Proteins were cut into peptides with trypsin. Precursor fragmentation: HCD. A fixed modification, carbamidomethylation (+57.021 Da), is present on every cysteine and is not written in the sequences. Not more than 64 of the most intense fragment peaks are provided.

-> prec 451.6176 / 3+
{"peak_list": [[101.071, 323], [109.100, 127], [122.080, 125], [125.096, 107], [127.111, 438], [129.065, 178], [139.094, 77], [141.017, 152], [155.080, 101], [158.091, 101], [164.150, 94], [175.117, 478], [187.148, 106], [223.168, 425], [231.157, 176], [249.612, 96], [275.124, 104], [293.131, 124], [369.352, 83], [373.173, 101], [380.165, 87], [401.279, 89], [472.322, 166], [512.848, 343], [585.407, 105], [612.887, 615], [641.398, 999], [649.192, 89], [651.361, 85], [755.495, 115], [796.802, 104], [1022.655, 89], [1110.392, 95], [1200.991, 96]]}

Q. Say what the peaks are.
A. 175.117 (y1 +R) | 401.279 (y3 +LL) | 472.322 (y4 +A) | 585.407 (y5 +L) | 512.848 (y9^2) | 612.887 (y11^2 +AE) | 641.398 (y12^2 +G) | 129.065 (b2 +AG) | 158.091 (y1-NH3) | 101.071 (a2)

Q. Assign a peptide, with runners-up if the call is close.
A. AGAELRAVLALLR
Estimated confidence: confident, 99%
Runners-up: -

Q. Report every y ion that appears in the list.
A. y1, y3, y4, y5, y9, y11 and y12.

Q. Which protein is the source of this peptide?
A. C-type lectin domain family 14 member A (CLEC14A, Q86T13), residues 66 to 78.

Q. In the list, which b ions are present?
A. b2.

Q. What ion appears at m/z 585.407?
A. What appears at m/z 585.407 is y5, namely the last 5 residues (LALLR), charge 1+.